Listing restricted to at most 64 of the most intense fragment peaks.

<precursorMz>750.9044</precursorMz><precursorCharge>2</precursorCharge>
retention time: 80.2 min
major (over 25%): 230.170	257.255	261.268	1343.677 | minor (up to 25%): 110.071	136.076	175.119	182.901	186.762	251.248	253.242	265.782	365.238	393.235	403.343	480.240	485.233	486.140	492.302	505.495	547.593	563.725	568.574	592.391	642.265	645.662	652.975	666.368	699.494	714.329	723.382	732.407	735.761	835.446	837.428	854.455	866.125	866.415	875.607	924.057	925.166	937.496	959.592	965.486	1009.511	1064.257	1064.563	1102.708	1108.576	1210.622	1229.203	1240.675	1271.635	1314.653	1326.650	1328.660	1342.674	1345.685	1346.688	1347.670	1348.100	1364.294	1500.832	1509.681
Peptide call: (tmt)-YVSSGNQVYVR
Conf.: high, 99%
Modified residues: a TMT 6/10/11-plex tag on the N-terminus | Molecular formula: C64[13C]4H106N17[15N]O20 | Error: +0.5 ppm | Share of listed intensity explained: 28% | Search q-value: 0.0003 | Order not fixed by the main ion series: Y9-V10
Labelled peaks: y(1)+ +R at 175.12 | y(7)+ at 835.45 | y(9)+ +SS at 1009.51 | y(10)+ +V at 1108.58 | b(1)+ +(tmt)-Y at 393.24 | b(2)+ +V at 492.30 | b(4)+ +SS at 666.37 | b(5)+ +G at 723.38 | b(6)+ +N at 837.43 | b(7)+ +Q at 965.49 | b(8)+ +V at 1064.56 | a(1)+ at 365.24 | a(7)+ at 937.50 | immonium Y at 136.08 | whole tag at 230.17

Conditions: Taxon: Mytilus galloprovincialis. Experimental condition: run type: fraction series; material: gills; mixed conditions: control, solvent control (acetone) and TDCPP 10 µg/L at 7 and 28 days; extract: high pH reversed-phase peptide fraction; fraction: fraction 8. Digestion: trypsin. Note that the instrument was LTQ Orbitrap Elite.